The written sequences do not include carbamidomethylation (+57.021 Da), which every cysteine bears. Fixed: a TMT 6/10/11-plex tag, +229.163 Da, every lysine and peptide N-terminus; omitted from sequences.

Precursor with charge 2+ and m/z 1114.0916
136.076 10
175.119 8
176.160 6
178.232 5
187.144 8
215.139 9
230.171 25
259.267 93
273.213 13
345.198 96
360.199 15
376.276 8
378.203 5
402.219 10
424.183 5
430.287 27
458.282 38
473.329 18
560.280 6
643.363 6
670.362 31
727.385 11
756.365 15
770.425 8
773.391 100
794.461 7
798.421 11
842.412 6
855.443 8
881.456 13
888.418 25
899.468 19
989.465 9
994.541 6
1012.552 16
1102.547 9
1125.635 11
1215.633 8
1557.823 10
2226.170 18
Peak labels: 175.12 = y1 +R | 360.20 = y3 +QG | 560.28 = y5 +AE | 773.39 = y7 +NV | 888.42 = y8 +N[Deamidated] | 989.47 = y9 +T | 1102.55 = y10 +L | 1215.63 = y11 +I | 1557.82 = y15 | 345.20 = b1 +D | 458.28 = b2 +L | 670.36 = b4 +PD | 727.39 = b5 +G | 798.42 = b6 +A | 899.47 = b7 +T | 1012.55 = b8 +I | 1125.64 = b9 +I | 756.37 = y7-NH3 | 881.46 = b7-H2O | 994.54 = b8-H2O | 430.29 = a2 | 770.43 = a6 | 187.14 = internal TI-CO | 215.14 = internal TI | 230.17 = whole tag
Match: DLPDGATIILTN[Deamidated]NVAEQGR
Probability correct: 99%
Modifications: deamidation on N12 | Elemental formula: C92[13C]4H160N25[15N]O34 | Calculated mass: 2226.1695 Da | Error: -0.4 ppm | Bond coverage: 14 of 18 | Protein: Methionine-binding lipoprotein MetQ (metQ, O32167) | Location: 126-144 | Species: Bacillus subtilis | Order not shown by the fragments: P3-D4, N13-V14, A15-E16, Q17-G18

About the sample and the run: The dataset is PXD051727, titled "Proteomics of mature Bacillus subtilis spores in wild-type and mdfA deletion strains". The sample under study is from Bacillus subtilis PY79. Sample details: strain: PY79; material: mature spores; extract: high pH reversed-phase peptide fraction; fraction: 2. Proteins were subjected to digestion with trypsin. Measured on Orbitrap Fusion.